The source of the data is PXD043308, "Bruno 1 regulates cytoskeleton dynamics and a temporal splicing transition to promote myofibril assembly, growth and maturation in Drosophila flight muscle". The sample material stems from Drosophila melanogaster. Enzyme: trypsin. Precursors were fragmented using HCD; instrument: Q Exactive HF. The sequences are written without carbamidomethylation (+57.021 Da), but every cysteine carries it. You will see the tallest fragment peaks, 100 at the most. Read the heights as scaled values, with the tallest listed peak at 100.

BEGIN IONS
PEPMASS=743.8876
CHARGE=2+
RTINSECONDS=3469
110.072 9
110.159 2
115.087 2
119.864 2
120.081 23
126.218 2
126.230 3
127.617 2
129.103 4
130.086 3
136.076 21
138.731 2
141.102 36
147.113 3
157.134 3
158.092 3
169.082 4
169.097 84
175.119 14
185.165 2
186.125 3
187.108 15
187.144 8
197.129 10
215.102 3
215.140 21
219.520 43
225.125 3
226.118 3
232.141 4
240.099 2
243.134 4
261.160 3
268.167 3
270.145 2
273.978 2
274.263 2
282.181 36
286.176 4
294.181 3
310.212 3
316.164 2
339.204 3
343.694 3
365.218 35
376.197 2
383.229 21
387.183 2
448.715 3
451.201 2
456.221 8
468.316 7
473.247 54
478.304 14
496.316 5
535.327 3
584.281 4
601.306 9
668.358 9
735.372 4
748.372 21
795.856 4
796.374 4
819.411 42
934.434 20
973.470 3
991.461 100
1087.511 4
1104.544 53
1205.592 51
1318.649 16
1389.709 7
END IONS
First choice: PALTLGDAFQPGSGR
Est. probability: 99%
Other candidates: none
Share of listed intensity explained: 79%
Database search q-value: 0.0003
Protein match: Peptidyl-alpha-hydroxyglycine alpha-amidating lyase 1 (Pal1, Q9V5E1)
Protein positions: 211-225
Observed mass: 1485.761 Da
Peak assignments: Imm-F at 120.081 | a2 at 141.102 | y1-NH3 at 158.092 | b2 at 169.097 | y1 at 175.119 | LT-CO internal at 187.144 | LT-H2O internal at 197.129 | LT internal at 215.140 | QP internal at 226.118 | y2 at 232.141 | ALT-H2O internal at 268.167 | b3 at 282.181 | ALT internal at 286.176 | b4-H2O at 365.218 | y4 at 376.197 | b4 at 383.229 | y5-NH3 at 456.221 | a5 at 468.316 | y5 at 473.247 | b5-H2O at 478.304 | b5 at 496.316 | b6-H2O at 535.327 | y6-NH3 at 584.281 | y6 at 601.306 | b7 at 668.358 | p-NH3++ at 735.372 | y7 at 748.372 | y8 at 819.411 | y9 at 934.434 | y10 at 991.461 | y11-NH3 at 1087.511 | y11 at 1104.544 | y12 at 1205.592 | y14 at 1389.709